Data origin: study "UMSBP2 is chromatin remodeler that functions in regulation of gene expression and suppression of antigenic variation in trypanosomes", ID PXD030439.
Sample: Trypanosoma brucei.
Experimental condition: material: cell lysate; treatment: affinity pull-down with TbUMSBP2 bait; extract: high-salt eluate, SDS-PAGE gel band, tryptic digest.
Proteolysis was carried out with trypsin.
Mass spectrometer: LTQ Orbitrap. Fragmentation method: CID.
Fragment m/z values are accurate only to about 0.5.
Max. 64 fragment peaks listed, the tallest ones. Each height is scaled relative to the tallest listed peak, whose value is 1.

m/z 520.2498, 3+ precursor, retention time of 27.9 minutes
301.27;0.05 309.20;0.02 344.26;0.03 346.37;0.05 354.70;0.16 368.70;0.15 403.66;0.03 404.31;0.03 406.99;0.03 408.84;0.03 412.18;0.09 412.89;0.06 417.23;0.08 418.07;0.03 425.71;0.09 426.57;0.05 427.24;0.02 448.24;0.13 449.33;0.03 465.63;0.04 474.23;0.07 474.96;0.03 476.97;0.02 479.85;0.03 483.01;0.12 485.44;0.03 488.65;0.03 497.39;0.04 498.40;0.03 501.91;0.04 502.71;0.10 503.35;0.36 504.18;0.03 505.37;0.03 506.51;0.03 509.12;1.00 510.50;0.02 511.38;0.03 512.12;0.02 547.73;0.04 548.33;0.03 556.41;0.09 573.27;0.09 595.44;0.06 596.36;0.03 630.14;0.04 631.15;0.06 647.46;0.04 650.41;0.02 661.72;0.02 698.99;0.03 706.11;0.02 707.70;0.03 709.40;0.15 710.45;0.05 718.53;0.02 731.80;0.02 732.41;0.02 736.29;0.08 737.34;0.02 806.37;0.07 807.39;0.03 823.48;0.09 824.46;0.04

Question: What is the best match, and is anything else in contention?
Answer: KQSDNYNNFFGPK (0.99)

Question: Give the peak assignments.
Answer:
301.27	y3
344.26	b3
368.70	b6 2+
412.18	y7 2+
425.71	b7 2+
448.24	y4
449.33	y4 isotope
483.01	b8 2+
556.41	b9 2+
573.27	b5
595.44	y5
596.36	y5 isotope
709.40	y6
710.45	y6 isotope
736.29	b6
737.34	b6 isotope
823.48	y7
824.46	y7 isotope